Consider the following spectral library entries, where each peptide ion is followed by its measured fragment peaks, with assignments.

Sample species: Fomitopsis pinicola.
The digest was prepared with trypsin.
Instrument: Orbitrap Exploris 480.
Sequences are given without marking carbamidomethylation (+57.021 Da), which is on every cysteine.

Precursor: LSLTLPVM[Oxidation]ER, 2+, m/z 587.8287
120.081(111) | 129.103(92) | 136.076(51) | 147.113(72) | 159.113(76)
173.128(191) [a2] | 175.119(76) [y1] | 183.113(48) [b2-H2O] | 187.108(65) | 187.145(32)
201.124(80) [b2] | 215.138(57) | 226.526(64) | 226.551(1000) | 244.093(37)
284.161(31) | 294.181(73) | 360.585(38) | 397.243(74) [b4-H2O] | 425.224(35)
496.257(42) | 583.319(126) [y5-CH4SO] | 597.308(56) | 647.321(170) [y5] | 696.410(45) [y6-CH4SO]
744.371(35) | 760.409(42) [y6] | 797.448(77) [y7-CH4SO] | 861.452(44) [y7] | 974.558(104)
987.452(48) | 988.441(30) | 1075.499(44)
Confidence: 0.99

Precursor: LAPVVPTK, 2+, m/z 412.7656
120.080(135) | 126.887(114) | 129.102(812) [y1-H2O] | 130.087(658) [y1-NH3] | 138.066(196)
147.113(918) [y1] | 157.134(358) [a2] | 169.134(253) | 175.119(385) | 178.133(148)
184.969(106) | 185.129(205) [b2] | 197.129(378) | 203.103(104) | 223.155(1000)
224.161(232) | 226.535(795) | 226.567(661) | 241.901(200) | 246.182(222)
251.150(805) | 301.141(146) | 318.887(545) | 320.705(876) [y6++] | 336.889(171)
345.213(806) [y3] | 346.221(151) | 349.120(240) | 364.234(116) | 383.120(119)
394.845(194) | 444.285(286) [y4] | 447.273(256) | 465.279(194) | 466.293(111)
543.350(141) [y5] | 550.371(160) | 571.394(167) | 572.396(542) | 578.376(154)
579.640(126) | 597.678(121) | 640.401(312) [y6] | 684.479(147) | 685.479(420)
Confidence: 0.99